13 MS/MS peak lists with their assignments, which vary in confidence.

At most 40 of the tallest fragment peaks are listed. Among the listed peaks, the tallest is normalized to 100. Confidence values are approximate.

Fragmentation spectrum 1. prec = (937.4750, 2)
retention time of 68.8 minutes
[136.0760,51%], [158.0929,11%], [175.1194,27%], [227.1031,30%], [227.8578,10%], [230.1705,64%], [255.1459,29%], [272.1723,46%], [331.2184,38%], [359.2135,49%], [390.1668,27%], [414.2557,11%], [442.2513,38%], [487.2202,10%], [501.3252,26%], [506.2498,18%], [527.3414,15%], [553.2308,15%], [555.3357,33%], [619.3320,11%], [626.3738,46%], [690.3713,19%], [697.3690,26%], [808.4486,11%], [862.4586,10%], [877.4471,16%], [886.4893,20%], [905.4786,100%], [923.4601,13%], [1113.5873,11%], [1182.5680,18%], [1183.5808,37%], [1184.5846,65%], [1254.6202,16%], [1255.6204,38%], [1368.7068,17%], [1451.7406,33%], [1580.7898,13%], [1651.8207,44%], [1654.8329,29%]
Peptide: [+229.1629]-EM[+15.9949]IAPYPEYYVPR at M+1 (0.99)
Assignments:
[136.0760,51%] [Imm-Y], [158.0929,11%] [y1-17], [175.1194,27%] [y1], [227.1031,30%] [?], [227.8578,10%] [?], [230.1705,64%] [whole tag], [255.1459,29%] [y2-17], [272.1723,46%] [y2], [331.2184,38%] [a1], [359.2135,49%] [b1], [390.1668,27%] [internal YPE], [414.2557,11%] [?], [442.2513,38%] [b2-64], [487.2202,10%] [internal PYPE], [501.3252,26%] [?], [506.2498,18%] [b2], [527.3414,15%] [?], [553.2308,15%] [internal YPEY], [555.3357,33%] [b3-64], [619.3320,11%] [b3], [626.3738,46%] [b4-64], [690.3713,19%] [b4], [697.3690,26%] [y5], [808.4486,11%] [?], [862.4586,10%] [?], [877.4471,16%] [?], [886.4893,20%] [b6-64], [905.4786,100%] [?], [923.4601,13%] [y7], [1113.5873,11%] [?], [1182.5680,18%] [?], [1183.5808,37%] [y9], [1184.5846,65%] [y9+i], [1254.6202,16%] [y10], [1255.6204,38%] [y10+i], [1368.7068,17%] [?], [1451.7406,33%] [?], [1580.7898,13%] [?], [1651.8207,44%] [?], [1654.8329,29%] [?]

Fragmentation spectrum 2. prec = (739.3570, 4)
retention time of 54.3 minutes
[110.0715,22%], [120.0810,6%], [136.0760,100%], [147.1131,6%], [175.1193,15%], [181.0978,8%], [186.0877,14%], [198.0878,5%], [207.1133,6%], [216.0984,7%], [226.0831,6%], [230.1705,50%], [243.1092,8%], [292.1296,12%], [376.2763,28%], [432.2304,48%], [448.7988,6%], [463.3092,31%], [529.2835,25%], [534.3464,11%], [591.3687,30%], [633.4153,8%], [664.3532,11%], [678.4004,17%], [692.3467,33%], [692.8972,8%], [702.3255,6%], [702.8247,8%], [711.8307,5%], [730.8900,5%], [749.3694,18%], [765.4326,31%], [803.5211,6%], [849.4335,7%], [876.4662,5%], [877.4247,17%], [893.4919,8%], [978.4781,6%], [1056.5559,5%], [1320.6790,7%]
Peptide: [+229.1629]-SDPYGQTGGSGNAYQNAYQSSGASK[+229.1629] at M+1 (0.98)
Assignments:
[110.0715,22%] [?], [120.0810,6%] [?], [136.0760,100%] [Imm-Y], [147.1131,6%] [?], [175.1193,15%] [?], [181.0978,8%] [?], [186.0877,14%] [internal GQ], [198.0878,5%] [internal QS-18], [207.1133,6%] [?], [216.0984,7%] [internal QS], [226.0831,6%] [?], [230.1705,50%] [whole tag], [243.1092,8%] [internal QN], [292.1296,12%] [internal YQ], [376.2763,28%] [y1], [432.2304,48%] [b2], [448.7988,6%] [?], [463.3092,31%] [y2], [529.2835,25%] [b3], [534.3464,11%] [y3], [591.3687,30%] [y4], [633.4153,8%] [?], [664.3532,11%] [a4], [678.4004,17%] [y5], [692.3467,33%] [b4], [692.8972,8%] [?], [702.3255,6%] [?], [702.8247,8%] [?], [711.8307,5%] [?], [730.8900,5%] [?], [749.3694,18%] [b5], [765.4326,31%] [y6], [803.5211,6%] [?], [849.4335,7%] [a6], [876.4662,5%] [y7-17], [877.4247,17%] [b6], [893.4919,8%] [y7], [978.4781,6%] [b7], [1056.5559,5%] [y8], [1320.6790,7%] [?]

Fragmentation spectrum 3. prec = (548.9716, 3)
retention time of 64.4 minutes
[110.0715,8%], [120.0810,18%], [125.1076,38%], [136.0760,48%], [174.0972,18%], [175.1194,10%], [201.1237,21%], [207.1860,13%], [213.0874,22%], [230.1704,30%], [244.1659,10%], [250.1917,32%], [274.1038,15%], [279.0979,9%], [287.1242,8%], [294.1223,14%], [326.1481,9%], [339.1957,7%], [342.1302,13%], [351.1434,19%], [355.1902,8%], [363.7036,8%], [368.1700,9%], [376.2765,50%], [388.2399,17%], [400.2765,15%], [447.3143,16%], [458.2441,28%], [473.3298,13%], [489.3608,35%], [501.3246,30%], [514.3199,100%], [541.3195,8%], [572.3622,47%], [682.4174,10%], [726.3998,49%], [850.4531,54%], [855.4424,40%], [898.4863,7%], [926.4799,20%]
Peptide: TGDIGEIQADGVLK[+229.1629] (0.60)
Assignments:
[110.0715,8%] [?], [120.0810,18%] [?], [125.1076,38%] [?], [136.0760,48%] [?], [174.0972,18%] [?], [175.1194,10%] [?], [201.1237,21%] [?], [207.1860,13%] [?], [213.0874,22%] [?], [230.1704,30%] [whole tag], [244.1659,10%] [?], [250.1917,32%] [?], [274.1038,15%] [b3], [279.0979,9%] [?], [287.1242,8%] [?], [294.1223,14%] [?], [326.1481,9%] [?], [339.1957,7%] [?], [342.1302,13%] [?], [351.1434,19%] [?], [355.1902,8%] [?], [363.7036,8%] [?], [368.1700,9%] [?], [376.2765,50%] [y1], [388.2399,17%] [?], [400.2765,15%] [?], [447.3143,16%] [?], [458.2441,28%] [?], [473.3298,13%] [?], [489.3608,35%] [y2], [501.3246,30%] [?], [514.3199,100%] [?], [541.3195,8%] [?], [572.3622,47%] [?], [682.4174,10%] [?], [726.3998,49%] [?], [850.4531,54%] [?], [855.4424,40%] [?], [898.4863,7%] [?], [926.4799,20%] [?]

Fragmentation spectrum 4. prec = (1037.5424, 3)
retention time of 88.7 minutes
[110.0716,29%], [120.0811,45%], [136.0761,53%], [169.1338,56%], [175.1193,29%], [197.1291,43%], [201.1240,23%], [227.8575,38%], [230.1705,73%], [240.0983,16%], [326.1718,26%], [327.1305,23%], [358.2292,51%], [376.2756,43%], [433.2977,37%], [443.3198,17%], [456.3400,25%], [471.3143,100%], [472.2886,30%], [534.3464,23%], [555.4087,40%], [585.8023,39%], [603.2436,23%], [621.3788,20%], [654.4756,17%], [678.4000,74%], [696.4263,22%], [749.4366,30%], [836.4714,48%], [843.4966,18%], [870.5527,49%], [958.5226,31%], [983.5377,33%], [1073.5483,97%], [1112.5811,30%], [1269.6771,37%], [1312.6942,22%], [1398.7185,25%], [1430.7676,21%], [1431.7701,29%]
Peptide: [+229.1629]-QIPQFDDPVEQSLASLEFSAGSTGK[+229.1629] at M+1 (0.99)
Assignments:
[110.0716,29%] [?], [120.0811,45%] [Imm-F], [136.0761,53%] [?], [169.1338,56%] [internal PV-28], [175.1193,29%] [?], [197.1291,43%] [internal PV], [201.1240,23%] [internal SL], [227.8575,38%] [?], [230.1705,73%] [whole tag], [240.0983,16%] [?], [326.1718,26%] [internal PVE], [327.1305,23%] [?], [358.2292,51%] [b1], [376.2756,43%] [y1], [433.2977,37%] [y2], [443.3198,17%] [a2], [456.3400,25%] [?], [471.3143,100%] [b2], [472.2886,30%] [?], [534.3464,23%] [y3], [555.4087,40%] [?], [585.8023,39%] [?], [603.2436,23%] [internal PQFDD], [621.3788,20%] [y4], [654.4756,17%] [?], [678.4000,74%] [y5], [696.4263,22%] [b4], [749.4366,30%] [y6], [836.4714,48%] [y7], [843.4966,18%] [b5], [870.5527,49%] [?], [958.5226,31%] [b6], [983.5377,33%] [y8], [1073.5483,97%] [b7], [1112.5811,30%] [y9], [1269.6771,37%] [b9], [1312.6942,22%] [y11], [1398.7185,25%] [b10], [1430.7676,21%] [?], [1431.7701,29%] [?]

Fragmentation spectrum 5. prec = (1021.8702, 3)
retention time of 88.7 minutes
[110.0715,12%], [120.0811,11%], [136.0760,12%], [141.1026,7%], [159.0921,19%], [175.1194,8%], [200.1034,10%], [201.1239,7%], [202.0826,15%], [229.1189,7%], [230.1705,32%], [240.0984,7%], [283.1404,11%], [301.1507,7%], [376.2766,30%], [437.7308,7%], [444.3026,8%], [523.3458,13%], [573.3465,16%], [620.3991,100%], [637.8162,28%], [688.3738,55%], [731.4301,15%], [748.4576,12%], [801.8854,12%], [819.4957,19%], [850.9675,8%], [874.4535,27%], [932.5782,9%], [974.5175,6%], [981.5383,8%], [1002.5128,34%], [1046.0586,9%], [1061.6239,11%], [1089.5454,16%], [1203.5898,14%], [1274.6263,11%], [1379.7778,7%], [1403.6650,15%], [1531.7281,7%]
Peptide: [+229.1629]-TLEDWQSNAEQAVSNVELAQPFK[+229.1629] at M+1 (0.98)
Assignments:
[110.0715,12%] [?], [120.0811,11%] [Imm-F], [136.0760,12%] [?], [141.1026,7%] [?], [159.0921,19%] [Imm-W], [175.1194,8%] [?], [200.1034,10%] [internal QA], [201.1239,7%] [internal VE-28], [202.0826,15%] [internal SN], [229.1189,7%] [internal VE], [230.1705,32%] [whole tag], [240.0984,7%] [?], [283.1404,11%] [internal VSN-18], [301.1507,7%] [internal VSN], [376.2766,30%] [y1], [437.7308,7%] [?], [444.3026,8%] [b2], [523.3458,13%] [y2], [573.3465,16%] [b3], [620.3991,100%] [y3], [637.8162,28%] [?], [688.3738,55%] [b4], [731.4301,15%] [y4-17], [748.4576,12%] [y4], [801.8854,12%] [?], [819.4957,19%] [y5], [850.9675,8%] [?], [874.4535,27%] [b5], [932.5782,9%] [y6], [974.5175,6%] [a6], [981.5383,8%] [?], [1002.5128,34%] [b6], [1046.0586,9%] [?], [1061.6239,11%] [y7], [1089.5454,16%] [b7], [1203.5898,14%] [b8], [1274.6263,11%] [b9], [1379.7778,7%] [?], [1403.6650,15%] [b10], [1531.7281,7%] [b11]

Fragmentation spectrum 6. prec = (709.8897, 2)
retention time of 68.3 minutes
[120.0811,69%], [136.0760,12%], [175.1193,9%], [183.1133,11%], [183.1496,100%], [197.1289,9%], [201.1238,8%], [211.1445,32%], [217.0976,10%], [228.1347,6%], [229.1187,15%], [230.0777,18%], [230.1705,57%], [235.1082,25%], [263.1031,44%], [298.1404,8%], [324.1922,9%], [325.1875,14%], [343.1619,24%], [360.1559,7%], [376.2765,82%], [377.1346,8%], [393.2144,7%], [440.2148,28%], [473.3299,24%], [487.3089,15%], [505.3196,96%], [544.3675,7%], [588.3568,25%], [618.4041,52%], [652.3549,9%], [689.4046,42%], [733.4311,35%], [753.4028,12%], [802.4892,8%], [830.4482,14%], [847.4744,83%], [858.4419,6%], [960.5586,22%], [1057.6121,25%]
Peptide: FDVPINDIEK[+229.1629] (0.99)
Assignments:
[120.0811,69%] [Imm-F], [136.0760,12%] [?], [175.1193,9%] [?], [183.1133,11%] [?], [183.1496,100%] [internal PI-28], [197.1289,9%] [internal VP], [201.1238,8%] [internal DI-28], [211.1445,32%] [internal PI], [217.0976,10%] [?], [228.1347,6%] [internal IN], [229.1187,15%] [internal DI], [230.0777,18%] [internal ND], [230.1705,57%] [whole tag], [235.1082,25%] [a2], [263.1031,44%] [b2], [298.1404,8%] [?], [324.1922,9%] [?], [325.1875,14%] [internal PIN], [343.1619,24%] [internal IND], [360.1559,7%] [?], [376.2765,82%] [y1], [377.1346,8%] [?], [393.2144,7%] [?], [440.2148,28%] [internal PIND], [473.3299,24%] [?], [487.3089,15%] [y2-18], [505.3196,96%] [y2], [544.3675,7%] [?], [588.3568,25%] [?], [618.4041,52%] [y3], [652.3549,9%] [?], [689.4046,42%] [?], [733.4311,35%] [y4], [753.4028,12%] [?], [802.4892,8%] [?], [830.4482,14%] [y5-17], [847.4744,83%] [y5], [858.4419,6%] [?], [960.5586,22%] [y6], [1057.6121,25%] [y7]

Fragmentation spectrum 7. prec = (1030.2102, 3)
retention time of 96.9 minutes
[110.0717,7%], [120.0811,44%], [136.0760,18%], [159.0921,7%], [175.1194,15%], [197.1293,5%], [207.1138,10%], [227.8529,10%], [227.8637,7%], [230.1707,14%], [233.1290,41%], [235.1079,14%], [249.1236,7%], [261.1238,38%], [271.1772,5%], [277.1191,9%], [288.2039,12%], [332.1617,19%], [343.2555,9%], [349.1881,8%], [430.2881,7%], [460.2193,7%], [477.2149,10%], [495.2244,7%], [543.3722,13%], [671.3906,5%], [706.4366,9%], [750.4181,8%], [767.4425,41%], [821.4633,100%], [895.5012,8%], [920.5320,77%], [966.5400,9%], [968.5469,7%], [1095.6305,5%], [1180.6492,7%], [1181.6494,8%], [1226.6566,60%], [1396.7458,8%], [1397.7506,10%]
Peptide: [+229.1629]-LSLYDVPYFSFEGIPYAQPPVGELR at M+2 (0.99)
Assignments:
[110.0717,7%] [?], [120.0811,44%] [Imm-F], [136.0760,18%] [Imm-Y], [159.0921,7%] [?], [175.1194,15%] [y1], [197.1293,5%] [internal VP], [207.1138,10%] [internal FS-28], [227.8529,10%] [?], [227.8637,7%] [?], [230.1707,14%] [whole tag], [233.1290,41%] [internal PY-28], [235.1079,14%] [internal FS], [249.1236,7%] [internal FE-28], [261.1238,38%] [internal PY], [271.1772,5%] [y2-17], [277.1191,9%] [internal FE], [288.2039,12%] [y2], [332.1617,19%] [internal PYA], [343.2555,9%] [b1], [349.1881,8%] [?], [430.2881,7%] [b2], [460.2193,7%] [internal PYAQ], [477.2149,10%] [?], [495.2244,7%] [internal PYFS], [543.3722,13%] [b3], [671.3906,5%] [?], [706.4366,9%] [b4], [750.4181,8%] [y7-17], [767.4425,41%] [y7], [821.4633,100%] [b5], [895.5012,8%] [y8], [920.5320,77%] [b6], [966.5400,9%] [y9], [968.5469,7%] [?], [1095.6305,5%] [?], [1180.6492,7%] [b8], [1181.6494,8%] [b8+i], [1226.6566,60%] [y11], [1396.7458,8%] [?], [1397.7506,10%] [?]

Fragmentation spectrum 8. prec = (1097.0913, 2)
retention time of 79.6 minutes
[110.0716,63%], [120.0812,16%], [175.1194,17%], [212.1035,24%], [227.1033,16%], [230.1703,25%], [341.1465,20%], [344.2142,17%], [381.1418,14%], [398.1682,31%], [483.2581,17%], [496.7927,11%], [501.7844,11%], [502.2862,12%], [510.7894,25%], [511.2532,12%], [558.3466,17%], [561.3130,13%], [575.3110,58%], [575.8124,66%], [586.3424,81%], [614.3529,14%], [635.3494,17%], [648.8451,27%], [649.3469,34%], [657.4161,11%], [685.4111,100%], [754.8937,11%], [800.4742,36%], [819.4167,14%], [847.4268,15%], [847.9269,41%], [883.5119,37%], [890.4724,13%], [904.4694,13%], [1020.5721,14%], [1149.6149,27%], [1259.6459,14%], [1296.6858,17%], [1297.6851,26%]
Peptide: [+229.1629]-NLEVPTHEFPNEGLLVVG (0.90)
Assignments:
[110.0716,63%] [Imm-H], [120.0812,16%] [Imm-F], [175.1194,17%] [?], [212.1035,24%] [internal PN], [227.1033,16%] [?], [230.1703,25%] [whole tag], [341.1465,20%] [internal PNE], [344.2142,17%] [b1], [381.1418,14%] [?], [398.1682,31%] [internal PNEG], [483.2581,17%] [?], [496.7927,11%] [?], [501.7844,11%] [?], [502.2862,12%] [?], [510.7894,25%] [?], [511.2532,12%] [internal PNEGL], [558.3466,17%] [a3], [561.3130,13%] [?], [575.3110,58%] [?], [575.8124,66%] [?], [586.3424,81%] [b3], [614.3529,14%] [?], [635.3494,17%] [?], [648.8451,27%] [b9^2], [649.3469,34%] [b9^2+i], [657.4161,11%] [a4], [685.4111,100%] [b4], [754.8937,11%] [y14^2], [800.4742,36%] [?], [819.4167,14%] [?], [847.4268,15%] [b13^2], [847.9269,41%] [?], [883.5119,37%] [b6], [890.4724,13%] [?], [904.4694,13%] [?], [1020.5721,14%] [b7], [1149.6149,27%] [b8], [1259.6459,14%] [?], [1296.6858,17%] [b9], [1297.6851,26%] [b9+i]

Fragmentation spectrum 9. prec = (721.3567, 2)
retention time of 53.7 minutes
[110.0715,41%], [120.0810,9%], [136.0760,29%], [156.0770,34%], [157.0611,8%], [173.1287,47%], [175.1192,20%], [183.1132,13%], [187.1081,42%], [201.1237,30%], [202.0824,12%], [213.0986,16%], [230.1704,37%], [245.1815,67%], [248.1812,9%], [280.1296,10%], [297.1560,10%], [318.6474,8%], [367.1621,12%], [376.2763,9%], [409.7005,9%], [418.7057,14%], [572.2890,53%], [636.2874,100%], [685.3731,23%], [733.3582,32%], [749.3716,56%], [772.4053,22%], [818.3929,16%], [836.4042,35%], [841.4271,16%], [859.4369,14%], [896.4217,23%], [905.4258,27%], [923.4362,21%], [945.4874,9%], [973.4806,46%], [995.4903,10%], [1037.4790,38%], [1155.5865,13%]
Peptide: [+229.1629]-M[+15.9949]SGDLSSNVTVS (0.80)
Assignments:
[110.0715,41%] [?], [120.0810,9%] [?], [136.0760,29%] [?], [156.0770,34%] [?], [157.0611,8%] [?], [173.1287,47%] [?], [175.1192,20%] [?], [183.1132,13%] [?], [187.1081,42%] [y2-18], [201.1237,30%] [?], [202.0824,12%] [?], [213.0986,16%] [?], [230.1704,37%] [whole tag], [245.1815,67%] [?], [248.1812,9%] [?], [280.1296,10%] [?], [297.1560,10%] [?], [318.6474,8%] [?], [367.1621,12%] [?], [376.2763,9%] [?], [409.7005,9%] [?], [418.7057,14%] [?], [572.2890,53%] [b4-64], [636.2874,100%] [b4], [685.3731,23%] [b5-64], [733.3582,32%] [?], [749.3716,56%] [b5], [772.4053,22%] [b6-64], [818.3929,16%] [b6-18], [836.4042,35%] [b6], [841.4271,16%] [?], [859.4369,14%] [b7-64], [896.4217,23%] [?], [905.4258,27%] [b7-18], [923.4362,21%] [b7], [945.4874,9%] [?], [973.4806,46%] [b8-64], [995.4903,10%] [?], [1037.4790,38%] [b8], [1155.5865,13%] [?]

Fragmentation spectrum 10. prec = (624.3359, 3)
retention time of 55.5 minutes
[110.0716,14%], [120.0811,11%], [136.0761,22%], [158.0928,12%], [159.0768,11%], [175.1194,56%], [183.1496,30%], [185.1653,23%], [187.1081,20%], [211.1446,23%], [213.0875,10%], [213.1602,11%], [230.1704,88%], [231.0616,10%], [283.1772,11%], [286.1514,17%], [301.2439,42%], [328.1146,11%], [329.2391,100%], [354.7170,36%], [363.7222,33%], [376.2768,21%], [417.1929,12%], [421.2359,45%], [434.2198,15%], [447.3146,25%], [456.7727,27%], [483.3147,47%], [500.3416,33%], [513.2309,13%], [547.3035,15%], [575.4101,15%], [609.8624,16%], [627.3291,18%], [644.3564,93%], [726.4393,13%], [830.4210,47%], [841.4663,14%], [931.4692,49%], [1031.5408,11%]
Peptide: VPGK[+229.1629]DDVTGEPLMQR (0.99)
Assignments:
[110.0716,14%] [?], [120.0811,11%] [?], [136.0761,22%] [?], [158.0928,12%] [y1-17], [159.0768,11%] [internal TG], [175.1194,56%] [y1], [183.1496,30%] [internal PL-28], [185.1653,23%] [?], [187.1081,20%] [?], [211.1446,23%] [internal PL], [213.0875,10%] [?], [213.1602,11%] [?], [230.1704,88%] [whole tag], [231.0616,10%] [internal DD], [283.1772,11%] [?], [286.1514,17%] [y2-17], [301.2439,42%] [?], [328.1146,11%] [?], [329.2391,100%] [?], [354.7170,36%] [b5-18^2], [363.7222,33%] [b5^2], [376.2768,21%] [?], [417.1929,12%] [y3-17], [421.2359,45%] [b6^2], [434.2198,15%] [y3], [447.3146,25%] [?], [456.7727,27%] [?], [483.3147,47%] [?], [500.3416,33%] [?], [513.2309,13%] [?], [547.3035,15%] [y4], [575.4101,15%] [?], [609.8624,16%] [?], [627.3291,18%] [y5-17], [644.3564,93%] [y5], [726.4393,13%] [b5], [830.4210,47%] [y7], [841.4663,14%] [b6], [931.4692,49%] [y8], [1031.5408,11%] [?]

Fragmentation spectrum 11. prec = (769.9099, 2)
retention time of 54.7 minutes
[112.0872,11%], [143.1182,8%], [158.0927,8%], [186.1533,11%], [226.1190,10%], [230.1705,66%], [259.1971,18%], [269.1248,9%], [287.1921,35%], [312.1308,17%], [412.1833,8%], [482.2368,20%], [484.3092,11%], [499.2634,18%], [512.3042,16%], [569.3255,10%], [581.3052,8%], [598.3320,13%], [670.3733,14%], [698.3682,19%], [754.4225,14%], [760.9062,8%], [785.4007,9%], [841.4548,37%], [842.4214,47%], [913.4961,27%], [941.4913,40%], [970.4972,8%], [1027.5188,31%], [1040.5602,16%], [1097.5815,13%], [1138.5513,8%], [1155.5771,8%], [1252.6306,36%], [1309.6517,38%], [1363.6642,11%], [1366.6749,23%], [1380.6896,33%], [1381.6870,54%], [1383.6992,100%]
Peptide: [+229.1629]-GPQGESGVVGLD[-18.0106]GR (0.85)
Assignments:
[112.0872,11%] [Imm-R-17], [143.1182,8%] [?], [158.0927,8%] [y1-17], [186.1533,11%] [?], [226.1190,10%] [internal PQ], [230.1705,66%] [whole tag], [259.1971,18%] [a1], [269.1248,9%] [?], [287.1921,35%] [b1], [312.1308,17%] [y3-17], [412.1833,8%] [internal PQGE], [482.2368,20%] [y5-17], [484.3092,11%] [a3], [499.2634,18%] [y5], [512.3042,16%] [b3], [569.3255,10%] [b4], [581.3052,8%] [y6-17], [598.3320,13%] [y6], [670.3733,14%] [a5], [698.3682,19%] [b5], [754.4225,14%] [y8], [760.9062,8%] [precursor-18^2], [785.4007,9%] [b6], [841.4548,37%] [y9], [842.4214,47%] [b7], [913.4961,27%] [a8], [941.4913,40%] [b8], [970.4972,8%] [y10], [1027.5188,31%] [y11], [1040.5602,16%] [b9], [1097.5815,13%] [b10], [1138.5513,8%] [y12-17], [1155.5771,8%] [y12], [1252.6306,36%] [y13], [1309.6517,38%] [?], [1363.6642,11%] [?], [1366.6749,23%] [?], [1380.6896,33%] [?], [1381.6870,54%] [?], [1383.6992,100%] [?]

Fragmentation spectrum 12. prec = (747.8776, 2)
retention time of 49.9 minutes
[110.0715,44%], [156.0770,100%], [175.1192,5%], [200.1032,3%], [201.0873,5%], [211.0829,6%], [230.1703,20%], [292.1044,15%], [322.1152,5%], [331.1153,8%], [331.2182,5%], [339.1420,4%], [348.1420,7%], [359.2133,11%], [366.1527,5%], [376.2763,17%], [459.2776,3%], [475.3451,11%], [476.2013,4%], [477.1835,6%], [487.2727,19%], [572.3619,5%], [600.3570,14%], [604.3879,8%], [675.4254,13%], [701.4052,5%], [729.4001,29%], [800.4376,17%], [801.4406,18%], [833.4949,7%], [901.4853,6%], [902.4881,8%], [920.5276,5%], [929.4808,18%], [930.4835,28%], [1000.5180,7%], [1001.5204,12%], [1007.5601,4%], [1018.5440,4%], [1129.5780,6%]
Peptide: SGLDDSSSAAEVK[+229.1629] (0.90)
Assignments:
[110.0715,44%] [?], [156.0770,100%] [?], [175.1192,5%] [?], [200.1032,3%] [?], [201.0873,5%] [?], [211.0829,6%] [?], [230.1703,20%] [whole tag], [292.1044,15%] [?], [322.1152,5%] [?], [331.1153,8%] [?], [331.2182,5%] [?], [339.1420,4%] [?], [348.1420,7%] [?], [359.2133,11%] [?], [366.1527,5%] [?], [376.2763,17%] [y1], [459.2776,3%] [?], [475.3451,11%] [y2], [476.2013,4%] [?], [477.1835,6%] [?], [487.2727,19%] [?], [572.3619,5%] [?], [600.3570,14%] [?], [604.3879,8%] [y3], [675.4254,13%] [y4], [701.4052,5%] [?], [729.4001,29%] [?], [800.4376,17%] [?], [801.4406,18%] [?], [833.4949,7%] [y6], [901.4853,6%] [?], [902.4881,8%] [?], [920.5276,5%] [y7], [929.4808,18%] [?], [930.4835,28%] [?], [1000.5180,7%] [?], [1001.5204,12%] [?], [1007.5601,4%] [y8], [1018.5440,4%] [?], [1129.5780,6%] [?]

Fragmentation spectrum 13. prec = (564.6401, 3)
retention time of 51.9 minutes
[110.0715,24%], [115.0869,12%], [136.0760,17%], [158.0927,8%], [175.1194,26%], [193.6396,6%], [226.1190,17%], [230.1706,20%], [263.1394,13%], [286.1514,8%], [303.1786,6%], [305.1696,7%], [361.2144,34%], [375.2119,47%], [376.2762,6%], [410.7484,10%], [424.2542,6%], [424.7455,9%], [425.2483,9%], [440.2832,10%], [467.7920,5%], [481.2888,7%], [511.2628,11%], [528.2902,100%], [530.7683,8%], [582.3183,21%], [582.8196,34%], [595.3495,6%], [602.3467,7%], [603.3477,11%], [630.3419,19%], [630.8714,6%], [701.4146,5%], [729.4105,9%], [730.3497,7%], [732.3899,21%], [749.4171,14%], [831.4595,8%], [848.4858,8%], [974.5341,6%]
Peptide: [+229.1629]-RAYEVLSDPQQR at M+1 (0.99)
Assignments:
[110.0715,24%] [?], [115.0869,12%] [?], [136.0760,17%] [Imm-Y], [158.0927,8%] [y1-17], [175.1194,26%] [y1], [193.6396,6%] [b1^2], [226.1190,17%] [internal PQ], [230.1706,20%] [whole tag], [263.1394,13%] [?], [286.1514,8%] [y2-17], [303.1786,6%] [y2], [305.1696,7%] [?], [361.2144,34%] [?], [375.2119,47%] [b4^2], [376.2762,6%] [?], [410.7484,10%] [?], [424.2542,6%] [?], [424.7455,9%] [b5^2], [425.2483,9%] [b5^2+i], [440.2832,10%] [b2-17], [467.7920,5%] [?], [481.2888,7%] [b6^2], [511.2628,11%] [y4-17], [528.2902,100%] [y4], [530.7683,8%] [?], [582.3183,21%] [b8^2], [582.8196,34%] [b8^2+i], [595.3495,6%] [?], [602.3467,7%] [?], [603.3477,11%] [b3-17], [630.3419,19%] [?], [630.8714,6%] [?], [701.4146,5%] [?], [729.4105,9%] [?], [730.3497,7%] [y6], [732.3899,21%] [b4-17], [749.4171,14%] [b4], [831.4595,8%] [b5-17], [848.4858,8%] [b5], [974.5341,6%] [?]

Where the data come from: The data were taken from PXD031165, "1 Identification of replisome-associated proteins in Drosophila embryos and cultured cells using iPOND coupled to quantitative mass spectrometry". Derived from Drosophila melanogaster. EdU pulse (about 10 min) or thymidine chase (30 min), formaldehyde fixation, click biotinylation, streptavidin capture; trypsin digestion, TMT10plex labelling, MudPIT LC-MS/MS on Exploris 480 (embryos) or Q Exactive HF (S2 cells), Proteome Discoverer search results. Conditions of this sample: extract: iPOND streptavidin pull-down of EdU-labelled nascent chromatin; multiplexed conditions: EdU pulse and thymidine chase replicates. Digestion: trypsin. These are HCD spectra.